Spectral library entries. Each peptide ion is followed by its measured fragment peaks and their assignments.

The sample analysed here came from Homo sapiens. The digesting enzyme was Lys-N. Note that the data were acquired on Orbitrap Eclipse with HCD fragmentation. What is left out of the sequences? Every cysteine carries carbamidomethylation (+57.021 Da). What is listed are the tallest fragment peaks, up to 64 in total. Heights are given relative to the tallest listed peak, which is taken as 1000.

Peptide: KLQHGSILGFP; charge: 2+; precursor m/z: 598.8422
- 120.081 (1000) <F immonium>,
- 129.102 (958),
- 130.086 (69),
- 130.107 (75),
- 136.076 (133),
- 141.102 (101),
- 147.112 (68),
- 156.077 (89),
- 169.096 (60),
- 186.125 (65),
- 197.163 (62),
- 212.139 (79),
- 229.040 (115),
- 243.137 (54),
- 263.138 (133) <y2+>,
- 324.706 (60),
- 326.183 (76) <b6++>,
- 368.728 (111),
- 375.129 (48),
- 397.239 (55),
- 427.275 (58),
- 433.741 (68),
- 442.169 (52),
- 458.750 (57),
- 467.776 (175) <b9++>,
- 484.767 (81),
- 527.307 (84),
- 527.816 (92),
- 562.813 (64),
- 636.338 (67),
- 651.358 (102) <b6+>,
- 653.297 (73),
- 764.437 (171) <b7+>,
- 765.453 (77),
- 789.925 (73),
- 821.454 (99),
- 834.420 (63),
- 877.531 (122) <b8+>,
- 934.547 (589) <b9+>,
- 968.523 (86),
- 1053.623 (118) <a10+>,
- 1081.624 (389) <b10+>,
- 1082.613 (201)
Confidence in the match: 99%